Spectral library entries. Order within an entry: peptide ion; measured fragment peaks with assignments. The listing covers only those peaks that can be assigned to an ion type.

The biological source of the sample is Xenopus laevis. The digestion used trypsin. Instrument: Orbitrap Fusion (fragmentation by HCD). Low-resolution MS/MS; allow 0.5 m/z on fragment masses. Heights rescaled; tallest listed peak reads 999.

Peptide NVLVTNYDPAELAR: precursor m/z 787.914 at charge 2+
136.10 760 Y immonium
175.21 374 y1
186.03 844 a2
214.09 817 b2
327.12 603 b3
426.07 327 b4
559.38 168 y5
656.33 999 y6
657.35 380 y6+i
771.33 354 y7
934.45 272 y8
1048.45 256 y9
1149.38 551 y10
1150.55 466 y10+i
1248.42 303 y11
1249.52 253 y11+i
Conf.: 0.99

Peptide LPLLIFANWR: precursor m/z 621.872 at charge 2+
159.09 48 W immonium
175.15 69 y1
183.07 747 a2
211.11 858 b2
296.12 42 a3
306.25 34 b3-H2O
324.19 900 b3
344.23 39 y2-NH3
361.23 47 y2
409.19 177 a4
437.21 318 b4
438.31 49 b4+i
475.26 108 y3
546.27 212 y4
547.14 70 y4+i
550.43 82 b5
565.50 121 y9^2
676.30 53 y5-NH3
693.29 913 y5
694.23 371 y5+i
806.40 836 y6
807.36 501 y6+i
919.45 999 y7
920.46 494 y7+i
1032.55 456 y8
1129.71 112 y9
Conf.: 0.99

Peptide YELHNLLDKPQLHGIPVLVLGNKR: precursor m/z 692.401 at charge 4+
147.15 181 b2^2
175.17 194 y1
293.15 137 b2
294.21 308 y5^2
474.26 518 y4
475.13 184 y4+i
498.42 620 y9^2
553.76 502 b14^3
587.30 795 y5
590.41 226 y16^3
591.49 339 b15^3
656.99 382 b17^3
686.36 658 y6
742.36 454 y20^3 or a6
799.46 508 y7
800.47 312 y7+i
883.26 263 b7
886.68 999 b15^2
984.75 549 b17^2
995.48 285 y9
1041.19 215 b18^2
1103.65 70 y20-H2O^2
1108.48 223 b9-H2O
1113.14 114 y20^2
Conf.: 0.99